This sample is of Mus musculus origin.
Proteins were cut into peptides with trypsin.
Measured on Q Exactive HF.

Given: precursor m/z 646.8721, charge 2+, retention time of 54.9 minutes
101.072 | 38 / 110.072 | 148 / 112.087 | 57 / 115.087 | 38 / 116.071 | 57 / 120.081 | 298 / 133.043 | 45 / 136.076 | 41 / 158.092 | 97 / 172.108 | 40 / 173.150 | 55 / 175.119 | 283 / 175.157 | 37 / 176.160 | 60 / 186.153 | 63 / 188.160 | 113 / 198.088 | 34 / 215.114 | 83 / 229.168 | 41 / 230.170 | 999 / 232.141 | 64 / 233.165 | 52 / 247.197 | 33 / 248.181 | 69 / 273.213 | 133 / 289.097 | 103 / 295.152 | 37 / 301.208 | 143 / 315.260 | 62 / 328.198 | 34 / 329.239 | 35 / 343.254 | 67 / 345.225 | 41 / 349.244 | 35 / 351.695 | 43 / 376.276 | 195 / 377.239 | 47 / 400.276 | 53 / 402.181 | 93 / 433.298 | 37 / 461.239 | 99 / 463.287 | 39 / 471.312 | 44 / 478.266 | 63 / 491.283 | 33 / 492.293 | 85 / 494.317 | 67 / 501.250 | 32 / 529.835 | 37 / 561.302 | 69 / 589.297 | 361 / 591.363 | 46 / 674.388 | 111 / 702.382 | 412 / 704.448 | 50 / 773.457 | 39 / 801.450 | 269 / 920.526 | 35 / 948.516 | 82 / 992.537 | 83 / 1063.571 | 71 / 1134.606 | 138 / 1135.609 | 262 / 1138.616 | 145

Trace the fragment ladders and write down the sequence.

The precursor ion (m/z 646.8721, charge 2+) has a neutral mass of 1291.730 Da.

Reading the y ions from the C-terminus, with water plus a proton (19.018) as the start:
y1 175.119: +156.101 = R
y2 232.141: +57.022 = G
y3 345.225: +113.084 = L/I
y4 492.293: +147.068 = F
y5 591.363: +99.070 = V
y6 704.448: +113.085 = L/I
y8 992.537: +288.089 = a gap that could be C(+57.02) + Q
Delta mass, final y ion to intact peptide (MH+): 300.20 = A with the terminal +229.16

b series, read from the N-terminus, beginning at a proton (1.007):
b1 301.208: +300.201 = A with the terminal +229.16
b2 461.239: +160.031 = C(+57.02)
b3 589.297: +128.058 = Q
b4 702.382: +113.085 = L/I
b5 801.450: +99.068 = V
b6 948.516: +147.066 = F
MH+ less water exceeds the last b ion by 326.21, corresponding to an unresolved gap

The matching peptide is [TMT6plex]-AC[Carbamidomethyl]QLVFIGR; 1291.727 Da is its calculated mass. The steps do not tell L from I, so the letters chosen there are not shown by the ladders.

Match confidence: 99%
Peak assignments: 101.072 is immonium Q, 112.087 is immonium R-NH3, 120.081 is immonium F, 133.043 is immonium C(cam), 158.092 is y(1)-NH3, 175.119 is y(1), 215.114 is y(2)-NH3, 230.170 is cleaved tag, 232.141 is y(2), 273.213 is a(1), 289.097 is int C[Carbamidomethyl]Q, 301.208 is b(1), 328.198 is y(3)-NH3, 345.225 is y(3), 402.181 is int C[Carbamidomethyl]QL, 461.239 is b(2), 492.293 is y(4), 501.250 is int C[Carbamidomethyl]QLV, 561.302 is a(3), 589.297 is b(3), 591.363 is y(5), 674.388 is a(4), 702.382 is b(4), 704.448 is y(6), 773.457 is a(5), 801.450 is b(5), 920.526 is a(6), 948.516 is b(6), 992.537 is y(8)